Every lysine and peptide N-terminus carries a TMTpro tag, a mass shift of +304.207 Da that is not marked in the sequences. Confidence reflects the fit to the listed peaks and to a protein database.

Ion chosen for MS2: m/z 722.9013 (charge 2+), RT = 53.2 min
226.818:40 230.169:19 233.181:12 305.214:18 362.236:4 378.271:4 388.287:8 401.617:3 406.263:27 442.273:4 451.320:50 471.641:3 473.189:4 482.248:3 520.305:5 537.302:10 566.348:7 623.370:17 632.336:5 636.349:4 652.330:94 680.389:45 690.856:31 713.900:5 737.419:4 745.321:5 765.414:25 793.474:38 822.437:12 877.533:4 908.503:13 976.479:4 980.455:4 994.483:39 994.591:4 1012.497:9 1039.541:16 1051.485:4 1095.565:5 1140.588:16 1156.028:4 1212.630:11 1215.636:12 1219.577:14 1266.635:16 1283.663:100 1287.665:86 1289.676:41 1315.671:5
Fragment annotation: 305.214 is cleaved tag | 378.271 is a1 | 406.263 is b1 | 451.320 is y1 | 537.302 is b2 | 566.348 is y2 | 623.370 is y3 | 652.330 is b3 | 680.389 is y4 | 713.900 is precursor-H2O++ | 737.419 is a4 | 765.414 is b4 | 793.474 is y5 | 822.437 is b5 | 908.503 is y6 | 976.479 is b7-H2O | 994.483 is b7 | 1039.541 is y7
Leading candidate: TMDIGGDK - 0.99
Modifications: only the fixed ones
Elemental formula: C49[13C]14H107N11[15N]4O20S
Intensity explained: 47%
Backbone bonds with an ion: 7 of 7
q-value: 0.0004
Observed mass: 1443.788 Da

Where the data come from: Digestion protease: trypsin. Data were collected on Orbitrap Fusion Lumos.